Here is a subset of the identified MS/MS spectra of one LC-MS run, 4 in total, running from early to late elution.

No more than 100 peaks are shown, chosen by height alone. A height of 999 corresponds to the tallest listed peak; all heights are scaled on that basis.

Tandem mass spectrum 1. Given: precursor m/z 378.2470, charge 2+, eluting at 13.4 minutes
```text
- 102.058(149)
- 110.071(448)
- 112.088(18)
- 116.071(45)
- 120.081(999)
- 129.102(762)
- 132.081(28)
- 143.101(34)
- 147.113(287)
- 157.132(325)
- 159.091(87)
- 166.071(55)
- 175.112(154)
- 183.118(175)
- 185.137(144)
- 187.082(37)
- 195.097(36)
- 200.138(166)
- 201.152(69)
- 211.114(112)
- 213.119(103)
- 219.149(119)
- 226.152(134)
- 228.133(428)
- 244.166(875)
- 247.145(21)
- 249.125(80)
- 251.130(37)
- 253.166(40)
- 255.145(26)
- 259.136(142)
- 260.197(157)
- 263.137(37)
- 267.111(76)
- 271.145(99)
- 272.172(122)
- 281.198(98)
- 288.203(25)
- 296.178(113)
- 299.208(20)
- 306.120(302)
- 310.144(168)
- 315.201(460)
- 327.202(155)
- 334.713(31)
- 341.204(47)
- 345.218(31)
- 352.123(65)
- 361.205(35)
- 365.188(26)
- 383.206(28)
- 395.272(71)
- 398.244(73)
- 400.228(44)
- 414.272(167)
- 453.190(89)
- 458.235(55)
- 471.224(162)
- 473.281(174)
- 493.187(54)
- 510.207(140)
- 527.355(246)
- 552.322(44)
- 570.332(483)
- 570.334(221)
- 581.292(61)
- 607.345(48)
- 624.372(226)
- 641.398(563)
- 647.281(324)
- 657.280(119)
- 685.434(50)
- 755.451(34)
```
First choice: INLVAPK via the M+1 peak
ID confidence: 0.99
Modifications: none
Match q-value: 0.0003
Annotated peaks:
y1	147.113
y2	244.166
y3	315.201
y4	414.272
y5	527.355
y6	641.398
b2	228.133
y1-H2O	129.102
y6-NH3	624.372
a2	200.138
internal NLV	327.202

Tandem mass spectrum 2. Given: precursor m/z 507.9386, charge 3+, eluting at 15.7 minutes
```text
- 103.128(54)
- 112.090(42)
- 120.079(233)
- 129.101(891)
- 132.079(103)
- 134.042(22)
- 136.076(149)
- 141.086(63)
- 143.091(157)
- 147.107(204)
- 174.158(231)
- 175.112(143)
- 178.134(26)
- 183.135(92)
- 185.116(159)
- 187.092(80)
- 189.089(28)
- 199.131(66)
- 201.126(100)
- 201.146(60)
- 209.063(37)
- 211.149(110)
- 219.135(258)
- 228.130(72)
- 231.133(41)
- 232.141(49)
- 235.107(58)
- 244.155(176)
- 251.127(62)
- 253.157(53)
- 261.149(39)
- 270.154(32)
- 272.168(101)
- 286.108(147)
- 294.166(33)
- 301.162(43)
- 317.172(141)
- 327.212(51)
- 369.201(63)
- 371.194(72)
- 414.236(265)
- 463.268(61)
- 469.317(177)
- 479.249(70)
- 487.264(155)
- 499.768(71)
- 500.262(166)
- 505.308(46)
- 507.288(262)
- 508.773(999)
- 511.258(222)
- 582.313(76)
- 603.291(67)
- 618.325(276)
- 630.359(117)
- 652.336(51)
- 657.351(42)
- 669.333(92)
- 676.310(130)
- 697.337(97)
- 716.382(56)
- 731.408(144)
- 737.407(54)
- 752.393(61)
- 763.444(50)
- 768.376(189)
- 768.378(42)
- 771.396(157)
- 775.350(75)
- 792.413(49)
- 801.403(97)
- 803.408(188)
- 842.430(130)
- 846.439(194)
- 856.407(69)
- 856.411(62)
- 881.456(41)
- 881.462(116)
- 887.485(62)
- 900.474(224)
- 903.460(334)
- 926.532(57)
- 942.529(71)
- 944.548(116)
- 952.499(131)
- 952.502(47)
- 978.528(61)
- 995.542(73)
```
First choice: NQLNVALADNVHGR via the M+1 peak
ID confidence: 0.85
Modifications: none
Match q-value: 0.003
Annotated peaks:
y2	232.141
y3	369.201
y5	582.313
y6	697.337
y7	768.376
y8	881.462
y9	952.499

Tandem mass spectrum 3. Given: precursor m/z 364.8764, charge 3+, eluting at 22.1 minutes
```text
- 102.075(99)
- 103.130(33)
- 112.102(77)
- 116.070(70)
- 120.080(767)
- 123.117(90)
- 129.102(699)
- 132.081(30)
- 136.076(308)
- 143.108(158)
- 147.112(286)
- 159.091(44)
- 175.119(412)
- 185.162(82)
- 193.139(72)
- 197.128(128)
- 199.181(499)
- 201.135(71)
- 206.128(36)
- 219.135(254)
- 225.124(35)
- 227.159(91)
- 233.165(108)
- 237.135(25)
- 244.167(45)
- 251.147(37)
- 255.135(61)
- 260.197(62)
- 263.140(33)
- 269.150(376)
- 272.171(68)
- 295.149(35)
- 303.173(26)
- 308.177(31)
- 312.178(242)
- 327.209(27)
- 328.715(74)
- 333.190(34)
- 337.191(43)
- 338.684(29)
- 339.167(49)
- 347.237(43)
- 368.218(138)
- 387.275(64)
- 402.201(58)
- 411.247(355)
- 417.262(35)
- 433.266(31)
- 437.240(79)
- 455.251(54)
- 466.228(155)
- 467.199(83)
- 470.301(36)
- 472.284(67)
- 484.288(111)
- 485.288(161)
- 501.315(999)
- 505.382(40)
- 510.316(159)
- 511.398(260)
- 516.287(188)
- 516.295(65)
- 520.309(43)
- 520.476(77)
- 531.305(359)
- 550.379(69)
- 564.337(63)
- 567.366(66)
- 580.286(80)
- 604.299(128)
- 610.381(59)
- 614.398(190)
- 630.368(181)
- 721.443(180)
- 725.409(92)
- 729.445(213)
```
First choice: (+26)-LEVSQVVHR
ID confidence: 0.85
Modifications: an acetaldehyde adduct on the N-terminus
Error: -1.3 ppm
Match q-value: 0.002
Annotated peaks:
y1	175.119
y2	312.178
y3	411.247
y3²⁺	206.128
y4	510.316
y6	725.409
b2	269.150
b3	368.218
b4	455.251
y2-NH3	295.149
b4-H2O	437.240

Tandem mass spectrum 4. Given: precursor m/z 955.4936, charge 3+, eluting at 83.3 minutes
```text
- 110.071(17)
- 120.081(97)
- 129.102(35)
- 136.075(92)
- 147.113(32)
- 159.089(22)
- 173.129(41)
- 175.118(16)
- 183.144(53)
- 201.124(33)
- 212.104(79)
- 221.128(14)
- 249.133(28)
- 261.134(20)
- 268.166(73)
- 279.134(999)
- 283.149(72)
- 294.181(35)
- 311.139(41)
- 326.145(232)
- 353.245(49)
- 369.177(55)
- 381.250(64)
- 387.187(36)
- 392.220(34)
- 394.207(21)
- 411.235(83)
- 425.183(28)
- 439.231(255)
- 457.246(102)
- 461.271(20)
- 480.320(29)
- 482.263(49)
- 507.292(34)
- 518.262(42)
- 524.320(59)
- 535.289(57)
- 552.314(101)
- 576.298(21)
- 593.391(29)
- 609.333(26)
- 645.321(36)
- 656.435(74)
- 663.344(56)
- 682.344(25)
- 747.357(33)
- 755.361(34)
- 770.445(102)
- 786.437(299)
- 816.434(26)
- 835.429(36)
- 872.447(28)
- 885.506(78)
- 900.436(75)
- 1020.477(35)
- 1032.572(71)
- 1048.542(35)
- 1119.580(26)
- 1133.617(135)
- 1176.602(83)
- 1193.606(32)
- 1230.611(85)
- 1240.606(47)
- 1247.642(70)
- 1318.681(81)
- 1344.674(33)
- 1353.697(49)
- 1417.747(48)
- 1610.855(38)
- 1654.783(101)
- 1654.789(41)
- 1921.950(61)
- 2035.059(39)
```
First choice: YFNPIGAHPSGVIGEDPLGIPNNLLPY
ID confidence: 0.90
Modifications: none
Error: +1.6 ppm
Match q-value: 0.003
Peptide ends: one end was not made by the enzyme
Annotated peaks:
y2	279.134
y3	392.220
b2	311.139
b3	425.183
b8	900.436
b12	1240.606
b13	1353.697
b16	1654.783
b19	1921.950
a2	283.149
a8	872.447
internal PIG	268.166
internal PNN	326.145
internal PLGI	381.250
internal IPNN	439.231
internal PNNLL	552.314
Imm-H	110.071
Imm-F	120.081
Imm-Y	136.075

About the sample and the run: Proteolytic enzyme: trypsin.